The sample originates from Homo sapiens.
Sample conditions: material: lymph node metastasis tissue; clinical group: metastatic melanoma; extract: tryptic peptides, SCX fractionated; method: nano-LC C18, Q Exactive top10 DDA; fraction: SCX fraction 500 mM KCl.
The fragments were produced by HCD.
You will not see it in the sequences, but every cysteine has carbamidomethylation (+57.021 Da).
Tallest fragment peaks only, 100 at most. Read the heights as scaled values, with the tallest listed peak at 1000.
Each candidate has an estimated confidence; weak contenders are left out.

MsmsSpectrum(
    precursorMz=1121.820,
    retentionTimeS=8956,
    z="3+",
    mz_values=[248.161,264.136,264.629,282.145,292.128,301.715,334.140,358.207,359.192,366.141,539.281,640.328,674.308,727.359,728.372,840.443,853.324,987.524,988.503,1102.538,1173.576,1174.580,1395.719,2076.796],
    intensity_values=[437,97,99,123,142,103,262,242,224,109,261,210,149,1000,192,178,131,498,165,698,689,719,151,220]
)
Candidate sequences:
  CCILDERFGSYCPTTCGIADFLSTYQTK (90%)
Modifications: only the fixed ones
Calculated mass: 3362.4716 Da
Intensity explained: 71%
Cleavages seen: 7 of 27
Protein: Fibrinogen gamma chain (FGG, P02679)
Species: Homo sapiens
Observed mass: 3362.438 Da
Order not fixed by the main ion series: C1-I18, D20-F21, Y25-Q26, T27-K28
What each peak is: 248.161 (y2), 292.128 (internal YQ), 334.140 (internal ADF), 358.207 (y3-H2O), 359.192 (y3-NH3), 539.281 (y4), 640.328 (y5), 727.359 (y6), 840.443 (y7), 1102.538 (y9), 1173.576 (y10), 1174.580 (y10 M+1)